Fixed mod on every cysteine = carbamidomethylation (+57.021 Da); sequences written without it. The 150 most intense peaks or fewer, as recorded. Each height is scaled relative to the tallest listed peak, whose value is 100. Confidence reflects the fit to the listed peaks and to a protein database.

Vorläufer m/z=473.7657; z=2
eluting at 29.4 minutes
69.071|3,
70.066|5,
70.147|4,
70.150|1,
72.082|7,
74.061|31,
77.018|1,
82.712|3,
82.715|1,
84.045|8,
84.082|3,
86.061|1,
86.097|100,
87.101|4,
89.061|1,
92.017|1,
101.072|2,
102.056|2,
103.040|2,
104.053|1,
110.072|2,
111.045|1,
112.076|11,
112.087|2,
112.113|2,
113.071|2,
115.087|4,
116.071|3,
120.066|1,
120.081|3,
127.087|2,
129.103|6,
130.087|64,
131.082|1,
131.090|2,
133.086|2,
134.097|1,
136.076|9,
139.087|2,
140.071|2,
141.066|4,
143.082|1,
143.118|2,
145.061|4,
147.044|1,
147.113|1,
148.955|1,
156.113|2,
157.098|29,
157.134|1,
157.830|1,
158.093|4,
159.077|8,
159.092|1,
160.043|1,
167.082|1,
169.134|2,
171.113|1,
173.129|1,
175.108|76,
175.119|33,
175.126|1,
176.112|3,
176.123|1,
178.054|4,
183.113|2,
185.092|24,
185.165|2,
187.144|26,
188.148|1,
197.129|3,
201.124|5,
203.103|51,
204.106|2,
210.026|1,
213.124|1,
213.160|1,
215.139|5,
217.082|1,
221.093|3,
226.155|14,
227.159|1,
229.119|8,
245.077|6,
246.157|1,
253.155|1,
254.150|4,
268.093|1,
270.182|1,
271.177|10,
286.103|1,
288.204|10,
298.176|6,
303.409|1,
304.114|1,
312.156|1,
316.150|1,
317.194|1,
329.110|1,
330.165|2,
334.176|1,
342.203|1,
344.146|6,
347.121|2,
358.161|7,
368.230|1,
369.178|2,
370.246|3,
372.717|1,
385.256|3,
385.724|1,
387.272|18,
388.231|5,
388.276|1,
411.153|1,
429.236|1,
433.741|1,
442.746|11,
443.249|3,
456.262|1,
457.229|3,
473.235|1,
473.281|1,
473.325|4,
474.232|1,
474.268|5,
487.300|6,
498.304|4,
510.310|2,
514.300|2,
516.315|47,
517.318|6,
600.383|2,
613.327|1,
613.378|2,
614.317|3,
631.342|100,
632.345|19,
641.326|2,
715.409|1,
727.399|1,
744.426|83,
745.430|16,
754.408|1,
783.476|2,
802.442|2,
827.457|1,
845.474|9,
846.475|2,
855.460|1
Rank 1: TTIDEVLR
Confidence: 99%
Competing matches: none in contention
Modifications: none; Elemental formula: C40H71N11O15; Theoretical neutral mass: 945.5131 Da; Error: +3.9 ppm; Intensity explained: 70%; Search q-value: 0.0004; Protein: Putative ABC transporter, auxiliary component, ATP-dependent toluene efflux transporter (NITINOP_1574, A0A0S4KRA5); Taxon: Candidatus Nitrospira; Precursor neutral mass: 945.517 Da
Peaks accounted for:
ion	m/z
V immonium	72.082
a1	74.061
E-H2O immonium	84.045
L/I immonium	86.097
L/I immonium M+1	87.101
E immonium	102.056
R-NH3 immonium	112.087
y1-NH3	158.093
a2	175.108
y1	175.119
a2 M+1	176.112
y1 M+1	176.123
b2-H2O	185.092
internal VL-CO	185.165
internal TI-CO	187.144
internal TI-CO M+1	188.148
internal TI-H2O	197.129
internal ID-CO	201.124
b2	203.103
b2 M+1	204.106
internal VL	213.160
internal TI	215.139
internal DE-CO	217.082
internal ID	229.119
internal DE	245.077
y2-NH3	271.177
y2	288.204
b3-H2O	298.176
internal TID-H2O	312.156
internal TID	330.165
internal EVL	342.203
internal DEV	344.146
internal IDE	358.161
y3-NH3	370.246
y6++	372.717
y3	387.272
y3 M+1	388.276
internal IDEV	457.229
y4-H2O	498.304
y4	516.315
y4 M+1	517.318
y5-H2O	613.327
y5-NH3	614.317
y5	631.342
y5 M+1	632.345
y6-NH3	727.399
y6	744.426
y6 M+1	745.430
y7-H2O	827.457
y7	845.474
y7 M+1	846.475

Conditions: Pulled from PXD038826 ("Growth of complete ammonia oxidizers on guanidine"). This sample is of Candidatus Nitrospira inopinata origin. Digestion: trypsin. Instrument and fragmentation method: Q Exactive HF, HCD.